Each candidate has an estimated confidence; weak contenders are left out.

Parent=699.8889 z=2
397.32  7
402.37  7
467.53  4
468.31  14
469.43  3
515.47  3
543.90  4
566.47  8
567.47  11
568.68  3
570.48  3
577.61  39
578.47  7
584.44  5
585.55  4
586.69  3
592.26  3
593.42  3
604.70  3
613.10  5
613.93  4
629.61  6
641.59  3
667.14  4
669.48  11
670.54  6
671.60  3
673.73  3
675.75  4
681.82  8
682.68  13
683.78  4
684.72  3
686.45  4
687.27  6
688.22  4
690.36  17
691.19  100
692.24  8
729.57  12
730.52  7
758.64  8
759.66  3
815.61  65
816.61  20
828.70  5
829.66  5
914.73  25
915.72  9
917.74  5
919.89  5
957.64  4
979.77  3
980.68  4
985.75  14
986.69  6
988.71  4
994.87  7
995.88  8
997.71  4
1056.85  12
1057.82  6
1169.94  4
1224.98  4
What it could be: {"QTIAAVGENIQVR": 0.99}
Mods: none; Elemental formula: C59H103N19O20; Calculated monoisotopic mass: 1397.7627 Da; Intensity explained: 60%; Bond coverage: 10 of 12; Stretches of unproven order: Q1-T2, Q11-V12
Fragment ions:
m/z 397.32: b4-NH3
m/z 402.37: y3
m/z 467.53: b5-H2O
m/z 468.31: b5-NH3
m/z 469.43: b5-NH3 isotope
m/z 515.47: y4
m/z 566.47: b6-H2O
m/z 567.47: b6-NH3
m/z 584.44: b6
m/z 629.61: y5
m/z 641.59: b7
m/z 691.19: parent-H2O++
m/z 758.64: y6
m/z 759.66: y6 isotope
m/z 815.61: y7
m/z 816.61: y7 isotope
m/z 914.73: y8
m/z 915.72: y8 isotope
m/z 979.77: b10-H2O
m/z 980.68: b10-NH3
m/z 985.75: y9
m/z 986.69: y9 isotope
m/z 997.71: b10
m/z 1056.85: y10
m/z 1057.82: y10 isotope
m/z 1169.94: y11
m/z 1224.98: b12

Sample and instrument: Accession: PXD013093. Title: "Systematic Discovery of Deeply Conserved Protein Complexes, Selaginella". Origin (species): Selaginella moellendorffii. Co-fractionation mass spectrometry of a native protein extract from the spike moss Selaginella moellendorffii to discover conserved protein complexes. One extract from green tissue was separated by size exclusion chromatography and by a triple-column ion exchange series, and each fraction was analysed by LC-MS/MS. The sample: run type: fraction series; material: green tissue; extract: native protein extract, size exclusion chromatography; fraction: SEC fraction 06. Cleaved with trypsin. Instrument: Orbitrap Fusion Lumos. Fragments were measured at unit resolution, so match them within 0.5 m/z.